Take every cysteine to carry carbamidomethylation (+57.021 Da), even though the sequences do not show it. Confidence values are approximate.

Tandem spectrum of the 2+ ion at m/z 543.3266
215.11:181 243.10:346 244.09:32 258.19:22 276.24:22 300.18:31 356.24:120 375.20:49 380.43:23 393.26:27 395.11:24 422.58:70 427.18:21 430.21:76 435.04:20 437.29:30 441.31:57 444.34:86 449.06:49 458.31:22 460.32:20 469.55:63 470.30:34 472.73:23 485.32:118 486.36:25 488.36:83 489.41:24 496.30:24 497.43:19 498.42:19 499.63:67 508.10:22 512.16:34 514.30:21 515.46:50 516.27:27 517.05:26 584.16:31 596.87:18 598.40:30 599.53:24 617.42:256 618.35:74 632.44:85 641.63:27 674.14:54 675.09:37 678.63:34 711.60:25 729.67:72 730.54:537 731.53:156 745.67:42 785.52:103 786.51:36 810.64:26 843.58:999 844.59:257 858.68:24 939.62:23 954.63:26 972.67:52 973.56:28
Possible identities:
  LEILEIVEK	secure, 99%
Explained intensity: 66% | Bond coverage: 8 of 8 | Source protein: Xaa-pro aminopeptidase (pepP, Q5ZZM7) | Measured neutral mass: 1084.639 Da
Peak identities:
  215.11 a2
  243.10 b2
  258.19 y2-H2O
  276.24 y2
  356.24 b3
  375.20 y3
  488.36 y4
  489.41 y4 iso1
  598.40 b5
  617.42 y5
  618.35 y5 iso1
  711.60 b6
  730.54 y6
  731.53 y6 iso1
  810.64 b7
  843.58 y7
  844.59 y7 iso1
  939.62 b8
  954.63 y8-H2O
  972.67 y8
  973.56 y8 iso1

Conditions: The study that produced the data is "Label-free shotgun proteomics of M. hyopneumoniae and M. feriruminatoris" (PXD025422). Species listed for the study: Mesomycoplasma hyopneumoniae 232 and Mycoplasma feriruminatoris. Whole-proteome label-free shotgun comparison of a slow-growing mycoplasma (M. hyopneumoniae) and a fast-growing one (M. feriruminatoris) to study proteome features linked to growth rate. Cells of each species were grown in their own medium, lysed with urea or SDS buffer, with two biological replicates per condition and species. Sample details: strain: 232; material: cells; medium: Hayflick medium without glucose with 0.5% sodium pyruvate; time: 48 h growth. Digest: trypsin. Mass spectrometer LTQ Orbitrap Velos, fragmentation CID. Fragment masses are of low resolution, good to about 0.5 m/z.